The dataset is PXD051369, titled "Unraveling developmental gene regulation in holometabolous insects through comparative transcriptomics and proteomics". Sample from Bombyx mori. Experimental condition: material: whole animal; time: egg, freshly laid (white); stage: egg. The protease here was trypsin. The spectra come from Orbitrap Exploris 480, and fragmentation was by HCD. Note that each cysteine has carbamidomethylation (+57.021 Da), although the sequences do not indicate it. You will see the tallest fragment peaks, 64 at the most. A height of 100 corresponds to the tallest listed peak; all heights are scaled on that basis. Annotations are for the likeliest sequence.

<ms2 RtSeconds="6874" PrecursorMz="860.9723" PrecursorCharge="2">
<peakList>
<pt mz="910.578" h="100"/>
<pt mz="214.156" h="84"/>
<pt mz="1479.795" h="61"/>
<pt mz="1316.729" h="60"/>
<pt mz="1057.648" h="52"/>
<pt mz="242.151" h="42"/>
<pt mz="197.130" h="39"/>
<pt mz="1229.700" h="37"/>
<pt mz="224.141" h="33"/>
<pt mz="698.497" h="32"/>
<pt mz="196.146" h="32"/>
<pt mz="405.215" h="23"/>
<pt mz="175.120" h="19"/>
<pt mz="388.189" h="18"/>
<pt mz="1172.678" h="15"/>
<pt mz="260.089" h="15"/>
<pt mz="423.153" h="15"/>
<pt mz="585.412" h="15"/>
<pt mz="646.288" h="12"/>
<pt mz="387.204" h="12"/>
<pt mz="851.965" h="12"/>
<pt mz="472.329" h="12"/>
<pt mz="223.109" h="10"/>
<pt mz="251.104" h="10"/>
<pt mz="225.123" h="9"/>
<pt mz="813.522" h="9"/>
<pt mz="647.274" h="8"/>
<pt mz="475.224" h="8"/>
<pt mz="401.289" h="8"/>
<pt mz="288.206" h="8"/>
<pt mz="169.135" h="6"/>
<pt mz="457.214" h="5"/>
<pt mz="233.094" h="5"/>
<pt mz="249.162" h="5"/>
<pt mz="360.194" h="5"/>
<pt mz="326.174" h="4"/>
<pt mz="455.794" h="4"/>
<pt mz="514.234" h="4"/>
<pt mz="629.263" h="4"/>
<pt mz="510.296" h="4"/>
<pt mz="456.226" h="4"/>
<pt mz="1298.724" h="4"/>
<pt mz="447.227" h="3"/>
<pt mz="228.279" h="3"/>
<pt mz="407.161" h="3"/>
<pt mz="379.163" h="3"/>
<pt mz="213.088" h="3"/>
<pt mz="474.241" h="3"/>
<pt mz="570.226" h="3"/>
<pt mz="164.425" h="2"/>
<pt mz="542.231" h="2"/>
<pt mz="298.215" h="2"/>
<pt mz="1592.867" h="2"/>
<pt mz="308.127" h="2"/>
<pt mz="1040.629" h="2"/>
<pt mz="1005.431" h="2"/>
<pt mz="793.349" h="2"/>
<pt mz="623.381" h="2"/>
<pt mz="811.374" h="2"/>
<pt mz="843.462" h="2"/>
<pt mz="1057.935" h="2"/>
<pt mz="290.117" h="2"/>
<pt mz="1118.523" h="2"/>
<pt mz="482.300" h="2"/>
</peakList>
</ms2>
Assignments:
175.120  y(1)+
288.206  y(2)+
401.289  y(3)+
472.329  y(4)+
585.412  y(5)+
698.497  y(6)+
813.522  y(7)+
910.578  y(8)+
455.794  y(8)++
1057.648  y(9)+
1172.678  y(10)+
1229.700  y(11)+
1316.729  y(12)+
1479.795  y(13)+
1592.867  y(14)+
242.151  b(2)+
405.215  b(3)+
811.374  b(7)+
1040.629  y(9)-NH3+
1298.724  y(12)-H2O+
224.141  b(2)-H2O+
225.123  b(2)-NH3+
387.204  b(3)-H2O+
388.189  b(3)-NH3+
474.241  b(4)-H2O+
475.224  b(4)-NH3+
646.288  b(6)-H2O+
647.274  b(6)-NH3+
793.349  b(7)-H2O+
1005.431  b(9)-H2O+
1118.523  b(10)-H2O+
214.156  a(2)+
851.965  prec-H2O++
213.088  internal PD
223.109  internal YS-CO
233.094  internal YS-H2O
251.104  internal YS
260.089  internal SGD
290.117  internal YSG-H2O
298.215  internal ILA
308.127  internal YSG
326.174  internal PDI
407.161  internal SGDF
423.153  internal YSGD
510.296  internal PDILA
623.381  internal PDILAL
Ranking:
  QLYSGDFPDILALLR: very strong
Elemental formula: C80H125N19O23
Share of listed intensity explained: 86%
Backbone bonds with an ion: 14 of 14
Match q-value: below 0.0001
Observed mass: 1719.930 Da